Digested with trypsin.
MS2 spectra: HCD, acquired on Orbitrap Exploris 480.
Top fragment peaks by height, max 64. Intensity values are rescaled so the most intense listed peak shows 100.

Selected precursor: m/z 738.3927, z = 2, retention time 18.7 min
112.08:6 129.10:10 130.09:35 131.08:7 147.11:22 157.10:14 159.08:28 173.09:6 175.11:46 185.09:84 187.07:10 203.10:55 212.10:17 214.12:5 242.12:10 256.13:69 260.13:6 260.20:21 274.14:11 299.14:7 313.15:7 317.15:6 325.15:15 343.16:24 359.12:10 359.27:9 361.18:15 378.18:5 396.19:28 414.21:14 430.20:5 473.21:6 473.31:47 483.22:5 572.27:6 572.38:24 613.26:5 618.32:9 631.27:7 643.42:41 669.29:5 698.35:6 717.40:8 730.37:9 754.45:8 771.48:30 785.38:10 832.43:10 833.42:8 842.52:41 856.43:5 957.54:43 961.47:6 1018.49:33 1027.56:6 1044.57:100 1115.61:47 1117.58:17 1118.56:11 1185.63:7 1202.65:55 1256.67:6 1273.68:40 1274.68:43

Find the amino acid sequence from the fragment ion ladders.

From precursor m/z 738.3927 and charge 2+, the neutral mass comes to 1474.771 Da.

With water plus a proton (19.018) as the starting point, the y ladder from the C-terminus reads:
y1 147.11: +128.09 = K
y2 260.20: +113.09 = L/I
y3 359.27: +99.07 = V
y4 473.31: +114.04 = N
y5 572.38: +99.07 = V
y6 643.42: +71.04 = A
y7 771.48: +128.06 = Q
y8 842.52: +71.04 = A
y9 957.54: +115.02 = D
y10 1044.57: +87.03 = S
y11 1115.61: +71.04 = A
y12 1202.65: +87.04 = S
y13 1273.68: +71.03 = A
From the last y ion to the whole peptide (MH+): 202.10 = perhaps T + T

Beginning at a proton (1.007), read the b ions from the N-terminus:
b2 203.10: +202.09 = a mass that would fit A + M, or C + V, or T + T
b3 274.14: +71.04 = A

Result: {202.09}ASASDAQAVNVLK, incomplete where a mass is shown. Read L as L or I.

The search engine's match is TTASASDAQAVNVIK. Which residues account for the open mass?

- TT: calculated 202.095, observed 202.09
Its calculated mass is 1474.763 Da, and the precursor gives 1474.771.

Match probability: 99%
Explained peaks: 147.11 y1, 260.20 y2, 359.27 y3, 473.31 y4, 572.38 y5, 643.42 y6, 771.48 y7, 842.52 y8, 957.54 y9, 1044.57 y10, 1115.61 y11, 1202.65 y12, 1273.68 y13, 203.10 b2, 274.14 b3, 129.10 y1-H2O, 130.09 y1-NH3, 754.45 y7-NH3, 1185.63 y12-NH3, 185.09 b2-H2O, 256.13 b3-H2O, 343.16 b4-H2O, 175.11 a2, 131.08 int. AS-CO, 159.08 int. AS, 173.09 int. TA, 187.07 int. DA, 214.12 int. VN, 242.12 int. TAS-H2O, 260.13 int. TAS, 317.15 int. ASAS, 1274.68 y13+i